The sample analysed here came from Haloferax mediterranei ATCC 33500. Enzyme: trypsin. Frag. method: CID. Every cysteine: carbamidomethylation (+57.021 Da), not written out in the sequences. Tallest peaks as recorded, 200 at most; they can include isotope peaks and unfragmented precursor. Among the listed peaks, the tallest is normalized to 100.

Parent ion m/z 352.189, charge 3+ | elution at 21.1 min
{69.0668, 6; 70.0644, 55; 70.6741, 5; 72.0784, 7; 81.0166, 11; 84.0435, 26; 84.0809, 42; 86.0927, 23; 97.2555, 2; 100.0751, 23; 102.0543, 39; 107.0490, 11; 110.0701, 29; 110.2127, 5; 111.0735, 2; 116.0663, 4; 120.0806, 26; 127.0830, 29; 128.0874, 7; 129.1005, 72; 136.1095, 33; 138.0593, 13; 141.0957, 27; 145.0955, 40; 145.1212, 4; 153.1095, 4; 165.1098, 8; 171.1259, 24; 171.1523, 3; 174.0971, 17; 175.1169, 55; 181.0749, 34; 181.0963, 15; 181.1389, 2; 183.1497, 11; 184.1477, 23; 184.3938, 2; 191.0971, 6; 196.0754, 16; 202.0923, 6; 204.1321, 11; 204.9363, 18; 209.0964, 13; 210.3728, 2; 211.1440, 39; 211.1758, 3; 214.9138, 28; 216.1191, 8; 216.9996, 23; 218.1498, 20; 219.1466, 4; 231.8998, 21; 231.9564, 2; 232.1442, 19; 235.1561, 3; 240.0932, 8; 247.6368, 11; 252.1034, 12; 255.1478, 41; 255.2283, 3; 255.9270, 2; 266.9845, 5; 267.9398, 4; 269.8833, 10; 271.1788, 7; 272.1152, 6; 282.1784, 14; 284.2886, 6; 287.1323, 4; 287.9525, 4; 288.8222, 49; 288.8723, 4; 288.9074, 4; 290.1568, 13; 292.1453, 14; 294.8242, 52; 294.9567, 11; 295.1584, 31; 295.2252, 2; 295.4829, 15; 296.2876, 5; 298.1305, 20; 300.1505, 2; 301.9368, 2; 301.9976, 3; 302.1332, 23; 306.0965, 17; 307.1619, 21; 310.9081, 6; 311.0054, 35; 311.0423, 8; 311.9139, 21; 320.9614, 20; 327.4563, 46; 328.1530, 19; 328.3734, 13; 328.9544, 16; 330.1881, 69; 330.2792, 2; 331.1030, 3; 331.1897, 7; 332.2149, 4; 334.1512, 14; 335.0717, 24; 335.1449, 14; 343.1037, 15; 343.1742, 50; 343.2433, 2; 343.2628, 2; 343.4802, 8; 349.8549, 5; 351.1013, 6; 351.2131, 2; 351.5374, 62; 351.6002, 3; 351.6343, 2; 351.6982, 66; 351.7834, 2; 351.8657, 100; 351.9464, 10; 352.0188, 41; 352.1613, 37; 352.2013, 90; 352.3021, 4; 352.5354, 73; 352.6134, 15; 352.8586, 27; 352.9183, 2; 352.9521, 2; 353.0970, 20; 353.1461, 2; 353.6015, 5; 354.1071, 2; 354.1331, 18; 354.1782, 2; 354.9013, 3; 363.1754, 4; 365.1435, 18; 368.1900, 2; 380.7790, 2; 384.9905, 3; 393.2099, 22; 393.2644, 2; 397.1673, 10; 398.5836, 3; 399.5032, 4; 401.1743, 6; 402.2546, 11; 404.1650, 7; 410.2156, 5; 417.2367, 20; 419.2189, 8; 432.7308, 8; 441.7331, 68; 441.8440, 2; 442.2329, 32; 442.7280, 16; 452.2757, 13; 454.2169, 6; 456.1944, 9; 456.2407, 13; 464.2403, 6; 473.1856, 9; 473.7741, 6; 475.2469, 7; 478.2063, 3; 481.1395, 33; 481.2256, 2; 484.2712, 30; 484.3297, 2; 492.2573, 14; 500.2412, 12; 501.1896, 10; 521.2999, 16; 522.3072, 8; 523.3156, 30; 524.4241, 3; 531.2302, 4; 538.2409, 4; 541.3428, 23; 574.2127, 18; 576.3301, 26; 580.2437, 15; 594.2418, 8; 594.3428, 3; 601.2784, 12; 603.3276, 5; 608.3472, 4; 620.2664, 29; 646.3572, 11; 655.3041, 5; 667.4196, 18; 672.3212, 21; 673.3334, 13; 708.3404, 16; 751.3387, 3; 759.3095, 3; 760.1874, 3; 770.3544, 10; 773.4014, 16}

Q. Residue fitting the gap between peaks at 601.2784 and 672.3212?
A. Gap: 71.0428 | Match: alanine (A) | Residue mass: 71.0371

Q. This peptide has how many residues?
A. 10 residues long.

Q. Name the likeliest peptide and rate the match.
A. ATPIAHTMGR - 99%

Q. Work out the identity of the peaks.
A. imm P at 70.06, imm H at 110.07, imm H isotope at 111.07, a2 at 145.10, y1 at 175.12, y2 at 232.14, y5-H2O^2+ at 292.15, y8^3+ at 294.82, y8^3+ isotope at 295.16, y6-NH3^2+ at 328.15, y3 at 363.18, y7^2+ at 393.21, y8-H2O^2+ at 432.73, y8^2+ at 441.73, y8^2+ isotope at 442.23, y9^2+ at 492.26, y5 at 601.28, y6-NH3 at 655.30, y6 at 672.32